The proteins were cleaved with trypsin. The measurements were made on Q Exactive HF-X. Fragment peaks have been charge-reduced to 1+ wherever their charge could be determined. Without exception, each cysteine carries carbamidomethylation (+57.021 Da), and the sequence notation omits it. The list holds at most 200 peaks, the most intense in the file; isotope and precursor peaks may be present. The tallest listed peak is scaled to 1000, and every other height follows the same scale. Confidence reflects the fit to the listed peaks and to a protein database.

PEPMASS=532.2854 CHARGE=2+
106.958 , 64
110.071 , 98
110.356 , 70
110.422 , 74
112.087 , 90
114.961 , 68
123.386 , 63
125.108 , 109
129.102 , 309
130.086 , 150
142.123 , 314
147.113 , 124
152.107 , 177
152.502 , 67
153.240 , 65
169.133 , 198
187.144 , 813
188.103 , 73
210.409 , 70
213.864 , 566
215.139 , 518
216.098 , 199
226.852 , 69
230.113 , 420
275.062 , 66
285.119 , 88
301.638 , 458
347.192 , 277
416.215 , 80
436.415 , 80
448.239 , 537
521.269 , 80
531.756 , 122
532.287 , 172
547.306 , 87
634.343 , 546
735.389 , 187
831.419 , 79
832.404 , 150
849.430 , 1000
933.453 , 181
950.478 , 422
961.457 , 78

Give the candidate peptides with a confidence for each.
  LTNTSVTAEK, 99%

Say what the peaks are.
849.430 (y8+) | 187.144 (a2+) | 634.343 (y6+) | 448.239 (y4+) | 215.139 (b2+) | 950.478 (y9+) | 129.102 (y1-H2O+) | 347.192 (y3+) | 216.098 (int(TN)) | 735.389 (y7+) | 933.453 (y9-NH3+) | 532.287 (prec++) | 130.086 (y1-NH3+) | 832.404 (y8-NH3+) | 147.113 (y1+) | 547.306 (y5+) | 416.215 (y8-H2O++) | 831.419 (y8-H2O+) | 188.103 (int(TN-CO))